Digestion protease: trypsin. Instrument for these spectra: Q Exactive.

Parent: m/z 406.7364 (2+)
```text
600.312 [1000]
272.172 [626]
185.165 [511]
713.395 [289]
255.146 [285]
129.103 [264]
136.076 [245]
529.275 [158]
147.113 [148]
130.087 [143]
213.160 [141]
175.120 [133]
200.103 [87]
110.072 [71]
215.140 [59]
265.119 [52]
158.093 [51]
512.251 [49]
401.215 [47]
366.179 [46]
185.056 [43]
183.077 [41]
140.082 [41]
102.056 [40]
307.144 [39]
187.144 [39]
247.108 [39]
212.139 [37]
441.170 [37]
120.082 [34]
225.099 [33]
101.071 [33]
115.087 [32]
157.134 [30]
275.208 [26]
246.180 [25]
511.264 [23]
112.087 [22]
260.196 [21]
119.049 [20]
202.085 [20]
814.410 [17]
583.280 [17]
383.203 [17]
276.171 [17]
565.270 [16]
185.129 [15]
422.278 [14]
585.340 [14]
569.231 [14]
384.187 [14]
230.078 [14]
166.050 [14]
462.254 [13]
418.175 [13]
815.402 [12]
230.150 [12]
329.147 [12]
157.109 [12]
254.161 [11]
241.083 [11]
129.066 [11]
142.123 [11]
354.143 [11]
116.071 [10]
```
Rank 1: VLAQEPR (very strong, 99%)
Modified residues: none
Chemical formula: C35H61N11O11
Theoretical neutral mass: 811.4552 Da
Mass error: +3.7 ppm
Bond coverage: 6 of 6
Precursor neutral mass: 811.458 Da
Order not shown by the fragments: none
Matched peaks: 175.120 (y1+), 272.172 (y2+), 401.215 (y3+), 529.275 (y4+), 600.312 (y5+), 713.395 (y6+), 213.160 (b2+), 157.109 (y1-H2O+), 158.093 (y1-NH3+), 254.161 (y2-H2O+), 255.146 (y2-NH3+), 383.203 (y3-H2O+), 384.187 (y3-NH3+), 511.264 (y4-H2O+), 512.251 (y4-NH3+), 583.280 (y5-NH3+), 185.165 (a2+), 157.134 (LA-CO internal), 185.129 (LA internal), 200.103 (AQ internal), 329.147 (AQE internal), 101.071 (imm Q), 102.056 (imm E), 112.087 (imm R-NH3)